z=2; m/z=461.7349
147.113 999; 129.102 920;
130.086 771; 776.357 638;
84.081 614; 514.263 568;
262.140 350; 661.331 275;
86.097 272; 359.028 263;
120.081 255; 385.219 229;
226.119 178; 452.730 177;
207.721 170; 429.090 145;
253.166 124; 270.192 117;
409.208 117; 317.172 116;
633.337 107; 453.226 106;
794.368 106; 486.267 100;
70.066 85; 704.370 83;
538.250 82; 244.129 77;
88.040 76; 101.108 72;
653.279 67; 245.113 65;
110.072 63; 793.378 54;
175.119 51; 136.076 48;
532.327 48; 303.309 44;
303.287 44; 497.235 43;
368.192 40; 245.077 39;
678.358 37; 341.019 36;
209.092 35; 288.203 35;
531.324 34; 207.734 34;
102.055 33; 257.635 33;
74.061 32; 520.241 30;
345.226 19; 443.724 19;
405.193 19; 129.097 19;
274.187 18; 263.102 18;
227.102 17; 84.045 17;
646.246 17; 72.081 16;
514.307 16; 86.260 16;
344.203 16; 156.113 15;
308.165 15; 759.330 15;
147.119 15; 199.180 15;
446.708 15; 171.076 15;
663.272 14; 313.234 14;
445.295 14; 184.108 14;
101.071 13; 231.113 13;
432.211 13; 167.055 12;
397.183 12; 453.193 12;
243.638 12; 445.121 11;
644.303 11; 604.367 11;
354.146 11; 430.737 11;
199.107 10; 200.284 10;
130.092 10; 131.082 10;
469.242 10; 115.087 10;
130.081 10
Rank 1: IRDEFDK, confident, 99%
Modified residues: none
Chemical formula: C40H63N11O14
Monoisotopic mass: 921.4556 Da
Share of listed intensity explained: 77%
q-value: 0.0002
Observed mass: 921.455 Da
Stretches of unproven order: none
Fragment matches:
147.113,y(1)
262.140,y(2)
409.208,y(3)
538.250,y(4)
653.279,y(5)
405.193,y(6)++
270.192,b(2)
385.219,b(3)
514.263,b(4)
257.635,b(4)++
661.331,b(5)
776.357,b(6)
129.102,y(1)-H2O
130.086,y(1)-NH3
244.129,y(2)-H2O
245.113,y(2)-NH3
520.241,y(4)-H2O
253.166,b(2)-NH3
368.192,b(3)-NH3
497.235,b(4)-NH3
644.303,b(5)-NH3
759.330,b(6)-NH3
486.267,a(4)
633.337,a(5)
452.730,precursor-H2O++
453.226,precursor-NH3++
245.077,int(DE)
263.102,int(FD)
84.045,imm(E-H2O)
84.081,imm(K-NH3)
86.097,imm(L/I)
88.040,imm(D)
101.108,imm(K)
102.055,imm(E)
120.081,imm(F)

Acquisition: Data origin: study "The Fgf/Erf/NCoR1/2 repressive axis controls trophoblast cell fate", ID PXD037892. Sample: Mus musculus. Experimental condition: strain: TSGFP trophoblast stem cell line; material: trophoblast stem cells; genotype: Tbl1x-3xFlag overexpression; treatment: PD0325901; dose: 3 µM; extract: anti-FLAG co-immunoprecipitation of nuclear extract, on-bead digest; method: Q Exactive HF. The digest was prepared with trypsin. Acquired with HCD fragmentation.